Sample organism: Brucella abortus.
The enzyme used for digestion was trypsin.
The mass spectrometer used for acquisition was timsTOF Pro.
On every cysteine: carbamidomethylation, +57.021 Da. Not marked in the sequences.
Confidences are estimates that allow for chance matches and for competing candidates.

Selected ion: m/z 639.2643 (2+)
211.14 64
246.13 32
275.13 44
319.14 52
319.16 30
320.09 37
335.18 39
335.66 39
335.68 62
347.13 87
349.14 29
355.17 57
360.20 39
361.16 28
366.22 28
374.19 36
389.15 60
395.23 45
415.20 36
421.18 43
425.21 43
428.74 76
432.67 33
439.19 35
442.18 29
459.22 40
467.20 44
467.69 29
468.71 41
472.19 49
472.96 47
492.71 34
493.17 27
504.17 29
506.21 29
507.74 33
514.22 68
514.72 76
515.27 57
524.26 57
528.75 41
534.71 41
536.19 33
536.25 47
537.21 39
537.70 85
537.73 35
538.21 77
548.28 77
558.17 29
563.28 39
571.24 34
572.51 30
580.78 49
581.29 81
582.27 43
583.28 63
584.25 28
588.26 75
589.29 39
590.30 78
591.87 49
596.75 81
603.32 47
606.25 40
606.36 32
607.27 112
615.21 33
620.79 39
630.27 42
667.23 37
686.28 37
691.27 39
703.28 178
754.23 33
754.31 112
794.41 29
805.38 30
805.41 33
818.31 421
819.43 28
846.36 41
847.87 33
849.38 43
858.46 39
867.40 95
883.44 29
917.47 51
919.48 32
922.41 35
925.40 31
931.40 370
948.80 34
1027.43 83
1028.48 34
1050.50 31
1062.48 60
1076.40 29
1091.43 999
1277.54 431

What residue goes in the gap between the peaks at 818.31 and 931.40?
Between the peaks lies a gap of 113.09, matching leucine or isoleucine (L/I), for which the residue mass is 113.08.

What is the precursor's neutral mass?
Using (m/z − 1.00728) × 2, the mass is 1276.514 Da.

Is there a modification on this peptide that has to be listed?
Yes. On the peptide: oxidation on M8.

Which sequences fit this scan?
SVCLDDEM(+15.99)HR
ID confidence: confident

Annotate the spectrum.
459.22: y3+; 588.26: y4+; 703.28: y5+; 818.31: y6+; 931.40: y7+; 1091.43: y8+; 347.13: b3+; 442.18: y3-NH3+; 571.24: y4-NH3+; 754.31: y6-CH4SO+; 867.40: y7-CH4SO+; 1027.43: y8-CH4SO+; 537.21: y8-H2O++; 537.70: y8-NH3++; 319.14: a3+; 607.27: precursor-CH4SO++; 630.27: precursor-H2O++; 389.15: int. CLD

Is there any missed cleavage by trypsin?
No.